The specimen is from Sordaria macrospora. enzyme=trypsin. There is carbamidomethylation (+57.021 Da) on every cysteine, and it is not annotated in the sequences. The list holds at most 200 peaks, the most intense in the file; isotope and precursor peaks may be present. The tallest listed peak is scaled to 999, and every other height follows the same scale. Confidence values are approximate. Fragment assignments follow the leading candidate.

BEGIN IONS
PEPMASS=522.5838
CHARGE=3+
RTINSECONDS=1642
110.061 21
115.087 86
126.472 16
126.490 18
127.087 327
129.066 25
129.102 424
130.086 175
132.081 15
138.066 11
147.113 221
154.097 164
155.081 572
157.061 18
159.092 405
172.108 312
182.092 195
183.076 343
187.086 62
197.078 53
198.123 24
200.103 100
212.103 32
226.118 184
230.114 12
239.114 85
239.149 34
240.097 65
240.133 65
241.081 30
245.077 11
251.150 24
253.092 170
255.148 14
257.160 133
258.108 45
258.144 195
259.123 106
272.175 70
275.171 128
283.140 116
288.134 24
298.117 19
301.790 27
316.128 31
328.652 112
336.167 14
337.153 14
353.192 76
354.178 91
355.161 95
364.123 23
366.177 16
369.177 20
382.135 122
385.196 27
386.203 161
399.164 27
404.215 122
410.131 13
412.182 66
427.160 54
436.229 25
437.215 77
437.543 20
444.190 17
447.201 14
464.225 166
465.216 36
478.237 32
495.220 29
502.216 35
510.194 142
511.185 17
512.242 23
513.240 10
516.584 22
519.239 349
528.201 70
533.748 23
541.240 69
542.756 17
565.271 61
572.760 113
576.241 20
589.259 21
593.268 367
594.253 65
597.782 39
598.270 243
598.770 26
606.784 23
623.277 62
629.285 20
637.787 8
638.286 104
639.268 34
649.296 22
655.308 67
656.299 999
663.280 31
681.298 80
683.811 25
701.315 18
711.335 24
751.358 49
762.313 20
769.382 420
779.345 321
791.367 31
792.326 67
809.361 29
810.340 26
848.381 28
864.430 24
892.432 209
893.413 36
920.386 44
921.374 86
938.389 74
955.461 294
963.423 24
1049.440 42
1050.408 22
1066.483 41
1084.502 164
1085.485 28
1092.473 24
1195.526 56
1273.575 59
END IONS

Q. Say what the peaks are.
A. y1 at 147.113, y2 at 275.171, y3 at 404.215, y4 at 519.239, y5 at 656.299, y5^2 at 328.652, y6 at 769.382, y6^2 at 385.196, y7 at 955.461, y7^2 at 478.237, y8 at 1084.502, y8^2 at 542.756, y9^2 at 606.784, y10^2 at 655.308, b2 at 200.103, b4 at 354.178, y1-18 at 129.102, y1-17 at 130.086, y2-18 at 257.160, y2-17 at 258.144, y3-18 at 386.203, y4-17 at 502.216, y5-18 at 638.286, y5-17 at 639.268, y8-18 at 1066.483, y8-18^2 at 533.748, y9-17 at 1195.526, y9-18^2 at 597.782, y9-17^2 at 598.270, b2-18 at 182.092, b2-17 at 183.076, b3-18 at 239.114, b3-17 at 240.097, b4-18 at 336.167, b4-17 at 337.153, b5-18 at 464.225, b6-18 at 593.268, b6-17 at 594.253, b7-18 at 779.345, b8-18 at 892.432, b8-17 at 893.413, b10-18^2 at 572.760, b12-18^2 at 701.315, a2 at 172.108, parent-18^3 at 516.584, internal GP-28 at 127.087, internal AG at 129.066, internal GP at 155.081, internal PQ-28 at 198.123, internal PQ at 226.118, internal QE-28 at 230.114, internal DE at 245.077, internal IH at 251.150, internal HD at 253.092, internal QE at 258.108, internal GPQ at 283.140, internal EW-28 at 288.134, internal EW-18 at 298.117, internal EW at 316.128, internal PQE at 355.161, internal HDE-18 at 364.123, internal IHD at 366.177, internal HDE at 382.135, internal GPQE at 412.182, internal QEW at 444.190, internal IHDE at 495.220, internal HDEQ at 510.194, internal PQEW at 541.240, immonium W at 159.092, y9-17^2 iso1 at 598.770

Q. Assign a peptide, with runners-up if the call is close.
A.
1) QAGPQEWIHDEQK (almost certain, 99%)

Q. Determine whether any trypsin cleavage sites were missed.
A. No missed cleavages.